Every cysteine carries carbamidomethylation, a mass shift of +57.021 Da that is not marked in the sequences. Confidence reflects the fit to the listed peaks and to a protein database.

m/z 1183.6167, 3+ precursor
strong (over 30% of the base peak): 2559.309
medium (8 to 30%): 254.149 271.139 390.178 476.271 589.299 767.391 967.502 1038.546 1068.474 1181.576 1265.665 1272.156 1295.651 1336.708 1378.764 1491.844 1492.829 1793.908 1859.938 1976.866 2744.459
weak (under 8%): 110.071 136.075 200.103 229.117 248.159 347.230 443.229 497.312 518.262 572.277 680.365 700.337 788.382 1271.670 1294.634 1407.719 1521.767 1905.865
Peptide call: GTLYTAQAALPTMLEQSSGHLINIASISGFEVTK
Confidence: 0.90
Molecular formula: C157H254N40O51S
Error: +1.4 ppm
Share of listed intensity explained: 72%
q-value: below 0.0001
From protein: Uncharacterized oxidoreductase SAV2478 (SAV2478, Q99RF5)
Protein positions: 115-148
Annotated peaks: 248.16 y2; 347.23 y3; 476.27 y4; 680.37 y6; 767.39 y7; 967.50 y9; 1038.55 y10; 1265.67 y12; 1378.76 y13; 1491.84 y14; 2559.31 y24; 1336.71 y25^2; 1407.72 y27^2; 1271.67 y24-NH3^2; 254.15 b3-H2O; 518.26 b5-H2O; 589.30 b6-H2O; 788.38 b8-H2O; 200.10 internal AQ; 229.12 internal EV; 271.14 internal AQA; 443.23 internal LPTM; 572.28 internal PTMLE; 700.34 internal PTMLEQ; 110.07 imm. H; 136.08 imm. Y

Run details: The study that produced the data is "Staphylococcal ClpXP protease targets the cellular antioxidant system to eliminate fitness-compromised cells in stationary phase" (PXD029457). Taxon: Staphylococcus aureus. Cleaved with trypsin. The peptides were measured on Orbitrap Fusion Lumos.